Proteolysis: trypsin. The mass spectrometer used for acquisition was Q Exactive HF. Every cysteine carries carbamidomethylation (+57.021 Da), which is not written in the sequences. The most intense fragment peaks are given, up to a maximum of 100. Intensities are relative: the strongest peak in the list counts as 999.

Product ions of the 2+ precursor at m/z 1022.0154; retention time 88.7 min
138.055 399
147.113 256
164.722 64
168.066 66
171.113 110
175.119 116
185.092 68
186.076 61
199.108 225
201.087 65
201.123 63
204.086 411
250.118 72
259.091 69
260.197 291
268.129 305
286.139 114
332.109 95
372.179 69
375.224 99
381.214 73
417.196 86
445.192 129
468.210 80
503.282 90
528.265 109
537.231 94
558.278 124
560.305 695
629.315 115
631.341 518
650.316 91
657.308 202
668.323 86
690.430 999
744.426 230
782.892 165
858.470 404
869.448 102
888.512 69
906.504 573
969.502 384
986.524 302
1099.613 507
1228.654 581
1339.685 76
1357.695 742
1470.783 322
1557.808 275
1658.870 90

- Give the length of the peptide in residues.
  Residues: 20.

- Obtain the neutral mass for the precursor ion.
  A neutral mass of 2042.016 Da follows from (m/z − 1.00728) × 2.

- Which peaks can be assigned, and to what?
  - 147.113: y1 +K
- 260.197: y2 +I
- 375.224: y3 +D
- 503.282: y5 +GA
- 560.305: y6 +G
- 631.341: y7 +A
- 744.426: y8 +L
- 858.470: y9 +N
- 986.524: y10 +Q
- 1099.613: y11 +L
- 1228.654: y12 +E
- 1357.695: y13 +E
- 1470.783: y14 +L
- 1557.808: y15 +S
- 1658.870: y16 +T
- 201.087: b2 +EA
- 969.502: y10-NH3
- 1339.685: y13-H2O
- 869.448: y17-H2O²⁺
- 468.210: b5-H2O
- 668.323: b7-H2O
- 171.113: int PT-CO
- 185.092: int SP
- 199.108: int PT
- 201.123: int SL
- 259.091: int EE
- 268.129: int SPT-H2O
- 286.139: int SPT
- 372.179: int LEE
- 528.265: int PTSLE
- 657.308: int PTSLEE

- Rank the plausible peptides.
  EASPTSLEELQNLAGGADIK (firm)